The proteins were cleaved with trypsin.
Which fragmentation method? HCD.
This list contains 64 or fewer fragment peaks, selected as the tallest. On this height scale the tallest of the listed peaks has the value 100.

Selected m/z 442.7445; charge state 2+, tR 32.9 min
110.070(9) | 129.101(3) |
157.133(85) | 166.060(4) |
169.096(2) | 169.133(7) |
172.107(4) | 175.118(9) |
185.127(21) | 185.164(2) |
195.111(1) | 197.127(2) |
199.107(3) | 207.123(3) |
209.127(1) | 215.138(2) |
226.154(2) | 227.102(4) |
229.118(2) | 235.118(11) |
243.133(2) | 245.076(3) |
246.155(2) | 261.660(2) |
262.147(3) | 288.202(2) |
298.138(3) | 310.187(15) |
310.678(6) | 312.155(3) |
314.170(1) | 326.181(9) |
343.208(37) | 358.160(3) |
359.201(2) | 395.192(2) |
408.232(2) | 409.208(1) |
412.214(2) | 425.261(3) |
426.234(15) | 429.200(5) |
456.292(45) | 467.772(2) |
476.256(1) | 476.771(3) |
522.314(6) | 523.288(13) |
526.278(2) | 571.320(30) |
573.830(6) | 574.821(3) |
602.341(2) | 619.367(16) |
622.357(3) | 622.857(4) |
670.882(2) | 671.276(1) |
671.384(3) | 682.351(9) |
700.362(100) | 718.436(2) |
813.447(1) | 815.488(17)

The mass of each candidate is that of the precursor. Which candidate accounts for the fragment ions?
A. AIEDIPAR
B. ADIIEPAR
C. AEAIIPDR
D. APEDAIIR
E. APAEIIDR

A = AIEDIPAR. Number of matched b and y ions: 10 for A, 4 for B, 2 for C, 5 for D and 3 for E.

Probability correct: 99%
Marked peaks: 157.133 = a2, 169.096 = int(PA), 175.118 = y1, 185.127 = b2, 215.138 = int(IE-28), 229.118 = int(DI), 243.133 = int(IE), 245.076 = int(ED), 246.155 = y2, 314.170 = b3, 326.181 = y3-17, 343.208 = y3, 358.160 = int(IED), 429.200 = b4, 456.292 = y4, 571.320 = y5, 682.351 = y6-18, 700.362 = y6, 813.447 = y7
Probable co-eluting peptide: KPEAPPPPHPVPPHLR [z=4] - 226.154 = b2, 288.202 = y2, 425.261 = y3, 426.234 = b4, 522.314 = y4, 523.288 = b5, 619.367 = y5, 718.436 = y6, 815.488 = y7